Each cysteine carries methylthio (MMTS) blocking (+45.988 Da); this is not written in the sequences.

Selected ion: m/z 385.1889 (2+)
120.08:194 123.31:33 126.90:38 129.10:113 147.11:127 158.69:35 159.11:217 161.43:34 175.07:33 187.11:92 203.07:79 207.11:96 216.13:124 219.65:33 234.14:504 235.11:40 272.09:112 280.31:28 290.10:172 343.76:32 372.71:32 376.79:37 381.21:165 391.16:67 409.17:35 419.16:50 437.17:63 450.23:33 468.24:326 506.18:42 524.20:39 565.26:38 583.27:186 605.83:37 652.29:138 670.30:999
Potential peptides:
1. VSDSFSK (secure)
Formula: C33H52N8O13; Monoisotopic mass: 768.3654 Da; Mass error: -2.8 ppm; Matched intensity: 87%; Bonds covered: 6 of 6; Protein match: Nitrate/nitrite transporter (AXG93_1587s1330, A0A176WRI5); Position in protein: 271-277; Taxon: Marchantia polymorpha; Measured neutral mass: 768.363 Da; Order not fixed by the main ion series: none
Annotation:
Imm-F	120.08
y1-H2O	129.10
y1	147.11
a2	159.11
internal SD-CO	175.07
b2	187.11
internal SD	203.07
internal SF-CO	207.11
y2-H2O	216.13
y2	234.14
internal SF	235.11
internal SDS-H2O	272.09
internal SDS	290.10
y3	381.21
internal SDSF	437.17
y4-H2O	450.23
y4	468.24
y5-H2O	565.26
y5	583.27
y6-H2O	652.29
y6	670.30

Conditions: Organism of origin: Marchantia polymorpha. Proteins were proteolysed with trypsin. Instrument: Orbitrap Exploris 480, HCD.